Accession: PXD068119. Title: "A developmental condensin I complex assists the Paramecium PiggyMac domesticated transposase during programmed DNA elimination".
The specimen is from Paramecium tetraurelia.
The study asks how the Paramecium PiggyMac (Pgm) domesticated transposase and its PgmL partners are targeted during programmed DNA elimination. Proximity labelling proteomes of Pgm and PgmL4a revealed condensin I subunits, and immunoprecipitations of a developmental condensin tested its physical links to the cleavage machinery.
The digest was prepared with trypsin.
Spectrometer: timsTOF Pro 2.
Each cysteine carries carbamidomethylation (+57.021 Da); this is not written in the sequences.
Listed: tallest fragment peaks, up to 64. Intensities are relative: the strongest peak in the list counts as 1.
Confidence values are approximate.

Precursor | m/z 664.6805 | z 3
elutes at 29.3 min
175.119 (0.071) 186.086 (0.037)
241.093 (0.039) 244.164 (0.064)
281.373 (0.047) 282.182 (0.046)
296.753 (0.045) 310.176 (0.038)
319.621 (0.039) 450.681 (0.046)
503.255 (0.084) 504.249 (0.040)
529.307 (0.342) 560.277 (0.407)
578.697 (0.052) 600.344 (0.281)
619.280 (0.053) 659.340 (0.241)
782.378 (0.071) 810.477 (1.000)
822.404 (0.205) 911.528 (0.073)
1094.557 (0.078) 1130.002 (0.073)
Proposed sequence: QTHSSLQNGQTPLAPSAVR (prob. 90%)
Formula: C83H138N28O29; Backbone bonds with an ion: 6 of 18
Fragment annotation:
mz,ion
175.119,y1
186.086,int(GQ)
282.182,int(PLA)
529.307,y5
600.344,y6
782.378,b7
810.477,y8
911.528,y9